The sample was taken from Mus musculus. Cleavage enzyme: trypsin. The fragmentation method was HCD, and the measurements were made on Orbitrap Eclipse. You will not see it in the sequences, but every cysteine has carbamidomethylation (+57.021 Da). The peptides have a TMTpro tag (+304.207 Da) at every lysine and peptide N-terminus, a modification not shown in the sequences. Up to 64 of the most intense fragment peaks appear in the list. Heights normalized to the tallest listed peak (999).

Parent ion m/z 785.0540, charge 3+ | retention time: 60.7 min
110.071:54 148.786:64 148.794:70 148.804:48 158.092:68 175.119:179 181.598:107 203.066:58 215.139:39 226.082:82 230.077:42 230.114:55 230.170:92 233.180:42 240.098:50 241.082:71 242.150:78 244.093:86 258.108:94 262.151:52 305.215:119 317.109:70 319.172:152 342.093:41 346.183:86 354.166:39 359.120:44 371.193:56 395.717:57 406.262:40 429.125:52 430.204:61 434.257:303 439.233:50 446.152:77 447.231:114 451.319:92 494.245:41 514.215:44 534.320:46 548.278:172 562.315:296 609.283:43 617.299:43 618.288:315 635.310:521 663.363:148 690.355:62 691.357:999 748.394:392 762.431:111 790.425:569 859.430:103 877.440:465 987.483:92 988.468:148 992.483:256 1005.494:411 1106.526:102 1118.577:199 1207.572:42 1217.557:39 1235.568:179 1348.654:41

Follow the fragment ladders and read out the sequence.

Precursor m/z = 785.0540, charge = 3+, neutral mass = 2352.140 Da.

y ions read from the C-terminal end; the starting point is water plus a proton (19.018):
y1 175.119: +156.101 = R
y2 262.151: +87.032 = S
y3 319.172: +57.021 = G
y4 447.231: +128.059 = Q
y5 548.278: +101.047 = T
y6 635.310: +87.032 = S
y7 748.394: +113.084 = L/I
y8 877.440: +129.046 = E
y9 1005.494: +128.054 = Q
y10 1118.577: +113.083 = L/I
What remains between the final y ion and the whole peptide (MH+)? 1234.57 = a gap, left open

We read the b series from the N-terminus, starting from a proton (1.007):
b1 434.257: +433.250 = E with the terminal +304.21
b2 562.315: +128.058 = Q
b3 691.357: +129.042 = E
b4 790.425: +99.068 = V
b6 992.483: +202.058 = a gap (could be A + M, or D + S, in either order)
b7 1106.526: +114.043 = N
b8 1235.568: +129.042 = E
b9 1348.654: +113.086 = L/I

These singly charged ions give only part of the sequence: EQEV[202.058 Da]NELQELSTQGSR. Mass does not tell L from I, so L stands for either.

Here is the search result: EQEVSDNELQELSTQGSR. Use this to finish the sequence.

202.058 = SD (calculated 202.059)
Total: 2352.137 Da calculated, 2352.140 Da from the precursor.

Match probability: 99%
Peak identities: 175.119 (y1); 262.151 (y2); 319.172 (y3); 447.231 (y4); 548.278 (y5); 635.310 (y6); 748.394 (y7); 877.440 (y8); 1005.494 (y9); 1118.577 (y10); 434.257 (b1); 562.315 (b2); 691.357 (b3); 790.425 (b4); 992.483 (b6); 1106.526 (b7); 1235.568 (b8); 1348.654 (b9); 158.092 (y1-NH3); 430.204 (y4-NH3); 617.299 (y6-H2O); 618.288 (y6-NH3); 859.430 (y8-H2O); 987.483 (y9-H2O); 988.468 (y9-NH3); 494.245 (y9-H2O++); 1217.557 (b8-H2O); 406.262 (a1); 534.320 (a2); 663.363 (a3); 762.431 (a4); 1207.572 (a8); 203.066 (int. SD); 226.082 (int. NE-H2O); 230.077 (int. DN); 230.114 (int. TQ); 240.098 (int. QE-H2O); 242.150 (int. LQ); 244.093 (int. NE); 258.108 (int. QE); 317.109 (int. SDN); 359.120 (int. DNE); 371.193 (int. ELQ); 446.152 (int. SDNE); 305.215 (cleaved tag)